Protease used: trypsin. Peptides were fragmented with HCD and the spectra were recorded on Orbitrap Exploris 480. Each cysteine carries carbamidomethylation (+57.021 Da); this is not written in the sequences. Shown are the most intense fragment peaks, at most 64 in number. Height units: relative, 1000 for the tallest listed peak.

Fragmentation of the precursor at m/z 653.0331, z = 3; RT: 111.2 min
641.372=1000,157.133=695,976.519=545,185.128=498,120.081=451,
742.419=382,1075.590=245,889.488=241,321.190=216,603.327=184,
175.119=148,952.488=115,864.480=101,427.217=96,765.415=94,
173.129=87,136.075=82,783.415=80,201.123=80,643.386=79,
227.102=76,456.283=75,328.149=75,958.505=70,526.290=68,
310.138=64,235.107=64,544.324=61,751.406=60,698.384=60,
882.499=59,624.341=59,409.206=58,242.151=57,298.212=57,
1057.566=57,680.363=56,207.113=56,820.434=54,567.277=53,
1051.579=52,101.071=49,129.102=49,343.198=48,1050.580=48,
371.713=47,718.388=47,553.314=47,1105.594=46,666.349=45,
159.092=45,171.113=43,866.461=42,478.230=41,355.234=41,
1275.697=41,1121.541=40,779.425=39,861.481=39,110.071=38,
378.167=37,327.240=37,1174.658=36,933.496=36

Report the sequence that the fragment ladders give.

The uncharged mass of the precursor at m/z 653.0331 (3+) is 1956.077 Da.

The y series goes from the C-terminus, and its starting value is water plus a proton (19.018):
y1 175.119: +156.101 = R
y? 544.324: +369.205 = a gap, not read here
y? 641.372: +97.048 = P
y? 742.419: +101.047 = T
y? 889.488: +147.069 = F
y? 976.519: +87.031 = S
y? 1075.590: +99.071 = V
y? 1174.658: +99.068 = V
y? 1275.697: +101.039 = T
What remains between the final y ion and the whole peptide (MH+)? 681.39 = a gap, not read here

In the b series, reading runs from the N-terminus and begins at a proton (1.007):
b2 185.128: +184.121 = a gap that fits A + L/I (order open)
b3 298.212: +113.084 = L/I
b4 355.234: +57.022 = G
b5 456.283: +101.049 = T
b? 882.499: +426.216 = a gap, not read here

Between the cleavages of b 456.283 and y 1275.697, by the precursor mass: 226.11 = a gap that fits E + P (order open)

That gives [gap 184.121]LGT[gap 226.11]TVVSFTP[gap 369.205]R; these steps do not settle the rest. Any L could be I.

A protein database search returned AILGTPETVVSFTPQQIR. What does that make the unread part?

Gap 184.121 -> AI (184.121)
Gap 226.11 -> PE (226.095)
Gap 369.205 -> QQI (369.201)
Whole peptide: calculated 1956.068 Da, measured 1956.077.

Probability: 99%
Fragment annotation:
* 175.119 = y1
* 544.324 = y4
* 641.372 = y5
* 321.190 = y5++
* 742.419 = y6
* 371.713 = y6++
* 889.488 = y7
* 976.519 = y8
* 1075.590 = y9
* 1174.658 = y10
* 1275.697 = y11
* 751.406 = y13++
* 185.128 = b2
* 298.212 = b3
* 355.234 = b4
* 456.283 = b5
* 882.499 = b9
* 624.341 = y5-NH3
* 958.505 = y8-H2O
* 765.415 = b8-H2O
* 864.480 = b9-H2O
* 1050.580 = b11-H2O
* 157.133 = a2
* 327.240 = a4
* 171.113 = LG internal
* 173.129 = TV-CO internal
* 201.123 = TV internal
* 207.113 = SF-CO internal
* 227.102 = PE internal
* 235.107 = SF internal
* 242.151 = QI internal
* 310.138 = TPE-H2O internal
* 328.149 = TPE internal
* 427.217 = PETV internal
* 526.290 = PETVV internal
* 101.071 = imm(Q)
* 120.081 = imm(F)
* 1051.579 = b11-H2O isotope